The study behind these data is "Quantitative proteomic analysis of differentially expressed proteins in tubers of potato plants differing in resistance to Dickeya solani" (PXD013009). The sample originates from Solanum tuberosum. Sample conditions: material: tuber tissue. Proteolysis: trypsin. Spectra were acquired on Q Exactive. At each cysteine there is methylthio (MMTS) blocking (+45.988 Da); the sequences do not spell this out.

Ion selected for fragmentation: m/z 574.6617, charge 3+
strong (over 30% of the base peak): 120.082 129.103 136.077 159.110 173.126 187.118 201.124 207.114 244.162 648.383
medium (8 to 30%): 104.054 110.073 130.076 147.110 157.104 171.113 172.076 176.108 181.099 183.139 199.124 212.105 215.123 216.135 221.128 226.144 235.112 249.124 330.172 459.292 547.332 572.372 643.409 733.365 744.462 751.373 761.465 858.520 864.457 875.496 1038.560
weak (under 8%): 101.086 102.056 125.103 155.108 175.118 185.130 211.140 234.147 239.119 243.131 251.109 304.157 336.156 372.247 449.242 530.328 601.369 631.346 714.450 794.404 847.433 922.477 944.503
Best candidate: NGITHIDLPITFRPK
Confidence in the match: near certain
Mods: none; Precursor error: +0.5 ppm; Bond coverage: 7 of 14; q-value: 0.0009
Marked peaks: [(120.082, "imm(F)"), (129.103, "y1-H2O"), (244.162, "y2"), (648.383, "y5"), (864.457, "b8"), (147.110, "y1"), (858.520, "y7"), (733.365, "b7-H2O"), (761.465, "y6"), (751.373, "b7"), (110.073, "imm(H)"), (547.332, "y4"), (631.346, "y5-NH3"), (847.433, "b8-NH3")]